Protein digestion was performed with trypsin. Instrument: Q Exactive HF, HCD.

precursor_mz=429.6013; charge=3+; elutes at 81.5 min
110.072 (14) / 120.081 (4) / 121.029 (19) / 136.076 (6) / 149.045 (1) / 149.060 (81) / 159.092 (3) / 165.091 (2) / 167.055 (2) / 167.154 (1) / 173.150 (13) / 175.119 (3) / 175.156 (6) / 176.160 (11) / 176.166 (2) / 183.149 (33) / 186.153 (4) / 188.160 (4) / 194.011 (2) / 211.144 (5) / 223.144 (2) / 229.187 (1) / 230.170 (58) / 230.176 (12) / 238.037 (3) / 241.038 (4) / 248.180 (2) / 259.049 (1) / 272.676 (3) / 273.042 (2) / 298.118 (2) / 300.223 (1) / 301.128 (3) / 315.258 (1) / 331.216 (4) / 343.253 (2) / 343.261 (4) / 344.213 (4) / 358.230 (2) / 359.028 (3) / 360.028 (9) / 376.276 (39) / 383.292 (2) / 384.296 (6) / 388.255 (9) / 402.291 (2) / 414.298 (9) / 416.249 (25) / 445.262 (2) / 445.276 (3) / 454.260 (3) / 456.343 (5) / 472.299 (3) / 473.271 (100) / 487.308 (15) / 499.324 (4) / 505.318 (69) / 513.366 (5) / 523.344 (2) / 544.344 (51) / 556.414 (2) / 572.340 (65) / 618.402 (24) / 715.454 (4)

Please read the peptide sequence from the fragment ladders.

Precursor m/z 429.6013 at 3+ works out to 1285.782 Da neutral mass.

Take water plus a proton (19.018) as the start and read the y series from the C-terminus:
y1 376.276: +357.258 = K(+229.16)
y2 505.318: +129.042 = E
y3 618.402: +113.084 = L/I
y4 715.454: +97.052 = P
Gap from the last y ion to MH+: 571.34 = a gap, perhaps R + W, after taking off the terminal +229.16

b ladder, read from the N-terminal end, beginning with a proton (1.007):
b1 416.249: +415.242 = W with the terminal +229.16
b2 473.271: +57.022 = G
b3 572.340: +99.069 = V

So the match is (tmt)-WGVPIEK(tmt), and its mass works out to 1285.780 Da. Caveat: nothing in these steps tells L from I.

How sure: confident
Ion assignments: 159.09 imm W; 183.15 internal PI-CO; 211.14 internal PI; 230.17 cleaved tag; 358.23 y4++; 376.28 y1+; 388.26 a1+; 416.25 b1+; 445.28 a2+; 473.27 b2+; 487.31 y2-H2O+; 505.32 y2+; 544.34 a3+; 572.34 b3+; 618.40 y3+; 715.45 y4+